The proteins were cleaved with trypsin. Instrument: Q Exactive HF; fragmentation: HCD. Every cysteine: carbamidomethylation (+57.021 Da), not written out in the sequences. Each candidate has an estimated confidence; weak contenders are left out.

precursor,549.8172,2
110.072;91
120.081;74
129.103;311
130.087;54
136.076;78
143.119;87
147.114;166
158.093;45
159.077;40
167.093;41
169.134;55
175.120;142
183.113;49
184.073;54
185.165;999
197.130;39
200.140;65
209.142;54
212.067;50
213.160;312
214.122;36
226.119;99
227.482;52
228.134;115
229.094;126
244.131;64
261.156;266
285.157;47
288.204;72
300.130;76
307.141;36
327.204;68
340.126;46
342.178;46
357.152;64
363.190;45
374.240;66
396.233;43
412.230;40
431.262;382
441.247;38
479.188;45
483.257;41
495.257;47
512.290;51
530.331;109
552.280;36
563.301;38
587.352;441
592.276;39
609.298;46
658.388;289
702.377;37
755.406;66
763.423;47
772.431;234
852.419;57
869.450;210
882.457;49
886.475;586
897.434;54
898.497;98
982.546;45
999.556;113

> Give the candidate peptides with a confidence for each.
VLNNAGVGLNK
Posterior probability: 99%
Close rivals: -

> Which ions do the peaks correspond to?
  129.103 y1-H2O
  130.087 y1-NH3
  147.114 y1
  185.165 a2
  200.140 internal LN-CO
  213.160 b2
  228.134 internal LN
  229.094 internal NN
  244.131 y2-NH3
  261.156 y2
  285.157 internal GLN
  300.130 internal NNA
  327.204 b3
  342.178 internal LNN
  357.152 internal NNAG
  374.240 y3
  431.262 y4
  441.247 b4
  495.257 b5-NH3
  512.290 b5
  530.331 y5
  552.280 b6-NH3
  587.352 y6
  658.388 y7
  755.406 y8-NH3
  772.431 y8
  869.450 y9-NH3
  886.475 y9
  982.546 y10-NH3
  999.556 y10

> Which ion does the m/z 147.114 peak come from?
At m/z 147.114: y1, corresponding to the last residue (K), charge 1+.

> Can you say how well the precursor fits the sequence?
The theoretical m/z is 549.8169, which gives an error of +0.5 ppm.